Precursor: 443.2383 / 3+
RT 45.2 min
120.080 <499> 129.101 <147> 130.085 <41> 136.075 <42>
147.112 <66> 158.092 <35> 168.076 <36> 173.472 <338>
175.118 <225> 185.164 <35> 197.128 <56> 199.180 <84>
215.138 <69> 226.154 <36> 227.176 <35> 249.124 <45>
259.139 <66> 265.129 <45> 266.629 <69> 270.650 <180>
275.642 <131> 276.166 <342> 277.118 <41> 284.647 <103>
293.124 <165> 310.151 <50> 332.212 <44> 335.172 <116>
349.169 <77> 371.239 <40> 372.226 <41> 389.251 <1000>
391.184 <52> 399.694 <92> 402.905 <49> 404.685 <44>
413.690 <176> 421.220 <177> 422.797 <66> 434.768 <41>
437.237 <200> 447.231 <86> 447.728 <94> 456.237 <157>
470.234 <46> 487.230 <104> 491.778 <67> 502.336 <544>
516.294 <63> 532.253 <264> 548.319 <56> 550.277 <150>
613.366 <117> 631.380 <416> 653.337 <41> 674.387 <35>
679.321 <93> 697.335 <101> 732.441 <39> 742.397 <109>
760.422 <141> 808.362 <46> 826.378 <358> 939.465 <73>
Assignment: HPK[Carboxymethyl]FEEILTR
Assignment confidence: 30%
Lower-ranked matches: other, probability 70%
Observed mass: 1326.693 Da
Fragment matches: 120.080 -> F immonium; 158.092 -> y1-NH3; 175.118 -> y1; 197.128 -> int LT-H2O; 199.180 -> int IL-CO; 215.138 -> int LT; 227.176 -> int IL; 249.124 -> int FE-CO; 259.139 -> y2-NH3; 275.642 -> b4-H2O^2; 276.166 -> y2; 277.118 -> int FE; 284.647 -> b4^2; 349.169 -> b5^2; 371.239 -> y3-H2O; 372.226 -> y3-NH3; 389.251 -> y3; 404.685 -> b6-H2O^2; 413.690 -> b6^2; 421.220 -> b3; 437.237 -> precursor-H2O^3; 470.234 -> b7^2; 502.336 -> y4; 550.277 -> b4-H2O; 613.366 -> y5-H2O; 631.380 -> y5; 679.321 -> b5-H2O; 697.335 -> b5; 760.422 -> y6; 808.362 -> b6-H2O; 826.378 -> b6; 939.465 -> b7

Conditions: Sample organism: Sus scrofa. Sample conditions: material: vocal fold; treatment: native (not decellularized). Enzyme: trypsin. The spectra were recorded on Orbitrap Fusion.